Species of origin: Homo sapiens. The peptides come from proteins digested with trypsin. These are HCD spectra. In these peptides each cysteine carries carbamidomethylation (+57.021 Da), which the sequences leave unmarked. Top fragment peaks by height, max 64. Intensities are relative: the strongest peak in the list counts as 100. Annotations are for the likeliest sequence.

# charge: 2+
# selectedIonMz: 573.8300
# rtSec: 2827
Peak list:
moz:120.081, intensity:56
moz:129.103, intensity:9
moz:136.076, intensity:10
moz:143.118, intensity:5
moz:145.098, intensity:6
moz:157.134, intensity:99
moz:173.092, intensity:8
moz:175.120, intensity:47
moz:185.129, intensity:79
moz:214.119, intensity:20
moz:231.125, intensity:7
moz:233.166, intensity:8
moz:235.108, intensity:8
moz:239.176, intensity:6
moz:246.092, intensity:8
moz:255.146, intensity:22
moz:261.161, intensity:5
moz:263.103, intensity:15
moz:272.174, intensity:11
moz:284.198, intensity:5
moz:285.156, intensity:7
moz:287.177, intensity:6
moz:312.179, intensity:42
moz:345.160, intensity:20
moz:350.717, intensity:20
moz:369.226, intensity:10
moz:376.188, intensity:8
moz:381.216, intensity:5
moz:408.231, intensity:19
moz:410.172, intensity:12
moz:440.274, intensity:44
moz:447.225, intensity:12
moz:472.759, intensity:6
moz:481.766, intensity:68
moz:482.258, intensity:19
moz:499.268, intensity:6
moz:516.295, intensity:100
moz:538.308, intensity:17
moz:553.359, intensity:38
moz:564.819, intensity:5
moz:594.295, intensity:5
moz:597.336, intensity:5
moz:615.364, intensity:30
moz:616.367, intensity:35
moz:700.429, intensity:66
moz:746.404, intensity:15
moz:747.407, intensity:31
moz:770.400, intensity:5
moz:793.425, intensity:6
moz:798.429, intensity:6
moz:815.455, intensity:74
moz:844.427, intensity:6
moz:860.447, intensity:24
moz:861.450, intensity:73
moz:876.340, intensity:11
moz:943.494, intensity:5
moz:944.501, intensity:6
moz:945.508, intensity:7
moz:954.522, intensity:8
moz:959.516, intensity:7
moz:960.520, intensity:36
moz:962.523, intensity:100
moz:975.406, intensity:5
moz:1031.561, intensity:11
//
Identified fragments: 175.120 [y1], 312.179 [y2], 440.274 [y3], 553.359 [y4], 700.429 [y5], 350.717 [y5^2], 815.455 [y6], 408.231 [y6^2], 962.523 [y7], 481.766 [y7^2], 538.308 [y8^2], 185.129 [b2], 447.225 [b4], 594.295 [b5], 798.429 [y6-NH3], 472.759 [y7-H2O^2], 954.522 [b8-H2O], 157.134 [a2], 564.819 [parent-H2O^2], 233.166 [LF-CO internal], 235.108 [FD-CO internal], 261.161 [LF internal], 263.103 [FD internal], 376.188 [LFD internal], 410.172 [FDF internal], 120.081 [immonium F]
Proposed peptides:
#1 ALFDFLKHR: 99%
Modifications: none
Formula: C55H83N15O12
Error: +9.5 ppm
Intensity explained: 59%
Bond coverage: 8 of 8
Neutral mass: 1145.645 Da
Residues whose order the peaks leave open: none